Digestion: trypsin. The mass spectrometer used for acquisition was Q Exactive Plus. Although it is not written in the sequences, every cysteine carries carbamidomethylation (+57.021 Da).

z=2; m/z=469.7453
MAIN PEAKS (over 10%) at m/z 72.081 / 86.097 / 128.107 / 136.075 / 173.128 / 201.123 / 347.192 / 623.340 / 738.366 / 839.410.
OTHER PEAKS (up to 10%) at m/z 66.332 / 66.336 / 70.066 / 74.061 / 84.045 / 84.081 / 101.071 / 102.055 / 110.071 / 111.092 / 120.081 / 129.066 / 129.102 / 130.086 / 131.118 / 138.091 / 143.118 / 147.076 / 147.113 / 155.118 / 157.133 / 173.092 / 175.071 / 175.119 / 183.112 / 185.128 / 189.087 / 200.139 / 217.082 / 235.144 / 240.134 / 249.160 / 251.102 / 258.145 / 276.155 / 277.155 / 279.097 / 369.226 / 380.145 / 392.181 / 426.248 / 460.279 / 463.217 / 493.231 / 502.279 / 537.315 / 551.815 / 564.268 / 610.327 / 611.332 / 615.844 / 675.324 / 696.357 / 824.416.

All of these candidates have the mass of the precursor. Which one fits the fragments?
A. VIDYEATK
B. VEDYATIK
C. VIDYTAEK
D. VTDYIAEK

Option D: VTDYIAEK. A count of matched b and y ions gives 2 for A, 2 for B, 4 for C and 8 for D.

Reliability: 0.99
Annotated peaks: imm(V) at 72.081, imm(L/I) at 86.097, a(2) at 173.128, y(3) at 347.192, imm(Y) at 136.075, y(6) at 738.366, y(7) at 839.410, b(2) at 201.123, y(5) at 623.340, y(1) at 147.113, y(1)-H2O at 129.102, int. TDY at 380.145, imm(K-NH3) at 84.081, int. DY at 279.097, y(2) at 276.155, imm(E-H2O) at 84.045, y(2)-H2O at 258.145, y(4) at 460.279, int. DYI at 392.181, imm(T) at 74.061, imm(E) at 102.055, b(2)-H2O at 183.112, int. TD at 217.082, y(1)-NH3 at 130.086, int. IA-CO at 157.133, int. IA at 185.128, int. TDYI at 493.231, int. DY-CO at 251.102, int. YI-CO at 249.160, int. TD-CO at 189.087, int. DYIA at 463.217, int. YI at 277.155